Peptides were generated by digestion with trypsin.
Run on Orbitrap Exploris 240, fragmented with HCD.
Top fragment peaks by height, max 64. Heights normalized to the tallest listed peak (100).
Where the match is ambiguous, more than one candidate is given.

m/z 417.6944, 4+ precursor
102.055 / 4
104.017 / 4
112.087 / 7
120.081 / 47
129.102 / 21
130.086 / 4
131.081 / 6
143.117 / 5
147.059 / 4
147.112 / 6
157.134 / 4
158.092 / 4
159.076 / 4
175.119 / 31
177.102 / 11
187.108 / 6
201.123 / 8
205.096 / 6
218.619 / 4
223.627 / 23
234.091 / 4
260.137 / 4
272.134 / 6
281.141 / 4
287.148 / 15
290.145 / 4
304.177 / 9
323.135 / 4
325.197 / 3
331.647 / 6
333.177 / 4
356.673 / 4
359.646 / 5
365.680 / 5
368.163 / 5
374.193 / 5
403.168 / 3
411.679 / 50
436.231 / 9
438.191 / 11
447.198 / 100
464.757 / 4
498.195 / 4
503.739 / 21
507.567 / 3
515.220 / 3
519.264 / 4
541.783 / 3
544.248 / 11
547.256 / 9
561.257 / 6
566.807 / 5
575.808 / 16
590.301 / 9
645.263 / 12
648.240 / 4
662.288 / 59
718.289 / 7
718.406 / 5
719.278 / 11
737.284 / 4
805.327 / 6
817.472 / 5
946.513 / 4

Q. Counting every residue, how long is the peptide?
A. Peptide length = 13 residues.

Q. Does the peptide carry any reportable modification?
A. Reportable modification: yes; propionamide on C9.

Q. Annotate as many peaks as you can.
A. y1 at 175.119, y2 at 290.145, y3(2+) at 223.627, y4(2+) at 281.141, y5(2+) at 368.163, y6(2+) at 411.679, y7(2+) at 447.198, y8(2+) at 503.739, y9(2+) at 561.257, y12(3+) at 507.567, b2 at 304.177, b5 at 662.288, b5(2+) at 331.647, y1-NH3 at 158.092, y2-H2O at 272.134, y4-NH3 at 544.248, y5-NH3 at 718.289, y5-NH3(2+) at 359.646, y6-NH3 at 805.327, y6-NH3(2+) at 403.168, y7-H2O(2+) at 438.191, b2-NH3 at 287.148, b5-NH3 at 645.263, b5-NH3(2+) at 323.135, internal AS-CO at 131.081, internal AS at 159.076, internal RDQD at 515.220, Imm-R-NH3 at 112.087, Imm-F at 120.081

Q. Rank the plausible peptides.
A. FRDQDLASC[+71.0371]DRDR
Assignment confidence: 0.90